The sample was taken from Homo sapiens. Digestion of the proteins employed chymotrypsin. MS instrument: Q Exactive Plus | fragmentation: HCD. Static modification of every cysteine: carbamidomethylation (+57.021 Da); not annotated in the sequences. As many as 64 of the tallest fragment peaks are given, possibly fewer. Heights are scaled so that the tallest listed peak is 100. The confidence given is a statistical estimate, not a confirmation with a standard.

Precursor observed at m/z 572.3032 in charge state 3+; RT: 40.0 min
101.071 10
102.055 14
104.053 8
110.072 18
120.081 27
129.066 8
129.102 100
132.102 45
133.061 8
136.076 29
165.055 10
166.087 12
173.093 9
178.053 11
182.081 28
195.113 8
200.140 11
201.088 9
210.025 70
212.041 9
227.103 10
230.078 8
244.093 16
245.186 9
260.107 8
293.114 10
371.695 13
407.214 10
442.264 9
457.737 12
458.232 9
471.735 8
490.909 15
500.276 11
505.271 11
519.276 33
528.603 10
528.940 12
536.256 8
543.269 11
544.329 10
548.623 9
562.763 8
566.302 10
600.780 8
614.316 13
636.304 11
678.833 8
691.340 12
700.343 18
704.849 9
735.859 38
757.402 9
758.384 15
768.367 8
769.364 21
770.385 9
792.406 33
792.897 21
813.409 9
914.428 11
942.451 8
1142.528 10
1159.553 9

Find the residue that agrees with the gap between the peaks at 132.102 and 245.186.
A difference of 113.084 is observed; it matches leucine or isoleucine (L/I), residue mass 113.084.

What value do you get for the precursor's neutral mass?
1713.888 Da = 3 × (m/z − 1.00728).

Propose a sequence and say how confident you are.
AKERQEAEEAKEALL 99%

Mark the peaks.
132.10 -> y1 +L, 245.19 -> y2 +L, 758.38 -> y13^2+, 548.62 -> y14^3+ +K, 200.14 -> b2 +AK, 371.70 -> b6^2+, 813.41 -> b7 +A, 407.21 -> b7^2+, 942.45 -> b8 +E, 471.74 -> b8^2+, 536.26 -> b9^2+ +E, 1142.53 -> b10 +A, 700.34 -> b12^2+ +KE, 735.86 -> b13^2+ +A, 792.41 -> b14^2+ +L, 543.27 -> y10-NH3^2+, 562.76 -> b10-H2O^2+, 691.34 -> b12-H2O^2+, 566.30 -> precursor-H2O^3+, 442.26 -> int(KEAL), 101.07 -> imm. Q, 102.06 -> imm. E